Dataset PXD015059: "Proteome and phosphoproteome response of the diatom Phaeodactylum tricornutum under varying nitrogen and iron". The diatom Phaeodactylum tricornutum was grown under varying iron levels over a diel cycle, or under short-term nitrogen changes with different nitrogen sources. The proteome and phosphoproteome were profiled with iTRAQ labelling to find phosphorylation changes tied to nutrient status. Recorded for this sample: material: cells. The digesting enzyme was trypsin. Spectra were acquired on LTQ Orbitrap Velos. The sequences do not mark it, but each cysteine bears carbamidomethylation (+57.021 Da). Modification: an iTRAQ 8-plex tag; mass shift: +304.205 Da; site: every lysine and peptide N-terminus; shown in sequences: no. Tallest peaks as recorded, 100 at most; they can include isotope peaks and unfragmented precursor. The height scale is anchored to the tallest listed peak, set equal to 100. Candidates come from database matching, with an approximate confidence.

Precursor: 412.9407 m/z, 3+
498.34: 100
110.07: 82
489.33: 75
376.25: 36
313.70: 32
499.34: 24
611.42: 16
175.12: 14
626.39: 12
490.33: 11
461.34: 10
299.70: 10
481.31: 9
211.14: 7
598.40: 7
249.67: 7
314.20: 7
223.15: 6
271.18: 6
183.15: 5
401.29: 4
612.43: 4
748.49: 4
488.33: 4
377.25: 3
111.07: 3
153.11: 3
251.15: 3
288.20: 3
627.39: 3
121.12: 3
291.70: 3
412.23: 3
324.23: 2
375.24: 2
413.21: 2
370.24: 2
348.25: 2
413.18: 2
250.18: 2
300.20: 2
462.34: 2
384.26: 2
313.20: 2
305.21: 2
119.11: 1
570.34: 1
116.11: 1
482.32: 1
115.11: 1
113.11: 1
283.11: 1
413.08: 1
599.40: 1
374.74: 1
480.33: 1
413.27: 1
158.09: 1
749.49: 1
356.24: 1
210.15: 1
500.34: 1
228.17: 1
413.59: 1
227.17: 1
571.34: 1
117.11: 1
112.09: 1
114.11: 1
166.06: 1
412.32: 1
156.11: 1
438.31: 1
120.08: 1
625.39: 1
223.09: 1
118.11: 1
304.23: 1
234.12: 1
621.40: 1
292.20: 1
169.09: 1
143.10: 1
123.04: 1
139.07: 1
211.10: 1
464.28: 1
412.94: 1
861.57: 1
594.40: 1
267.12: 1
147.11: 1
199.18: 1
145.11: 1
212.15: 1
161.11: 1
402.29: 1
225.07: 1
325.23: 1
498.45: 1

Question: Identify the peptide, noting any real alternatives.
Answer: ALHIPLLR
Certainty: 0.99
Next best: none

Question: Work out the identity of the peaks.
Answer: 110.07 (imm. H), 111.07 (imm. H 13C), 112.09 (imm. R-NH3), 113.11 (reporter ion), 114.11 (reporter ion), 115.11 (reporter ion), 116.11 (reporter ion), 117.11 (reporter ion), 118.11 (reporter ion), 119.11 (reporter ion), 121.12 (reporter ion), 158.09 (y1-NH3), 175.12 (y1), 183.15 (int. IP-CO), 199.18 (int. LL-CO), 211.14 (int. IP), 212.15 (int. IP 13C), 223.15 (int. LH-CO), 227.17 (int. LL), 249.67 (y4^2), 250.18 (y4^2 13C), 251.15 (int. LH), 271.18 (y2-NH3), 288.20 (y2), 313.70 (b3^2), 314.20 (b3^2 13C), 324.23 (int. IPL), 325.23 (int. IPL 13C), 348.25 (a1), 370.24 (b4^2), 374.74 (y6^2), 376.25 (b1), 377.25 (b1 13C), 384.26 (y3-NH3), 401.29 (y3), 402.29 (y3 13C), 412.94 (precursor^3), 461.34 (a2), 462.34 (a2 13C), 481.31 (y4-NH3), 482.32 (y4-NH3 13C), 489.33 (b2), 490.33 (b2 13C), 498.34 (y4), 499.34 (y4 13C), 500.34 (y4 13C2), 594.40 (y5-NH3), 598.40 (a3), 599.40 (a3 13C), 611.42 (y5), 612.43 (y5 13C), 626.39 (b3), 627.39 (b3 13C), 748.49 (y6), 749.49 (y6 13C), 861.57 (y7)

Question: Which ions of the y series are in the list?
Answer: y1, y2, y3, y4, y5, y6 and y7.

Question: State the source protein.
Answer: Clu domain-containing protein (PHATRDRAFT_43732, B7FT97), residues 1147 to 1154.

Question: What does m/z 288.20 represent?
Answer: m/z 288.20 is y2: the last 2 residues (LR), charge 1+.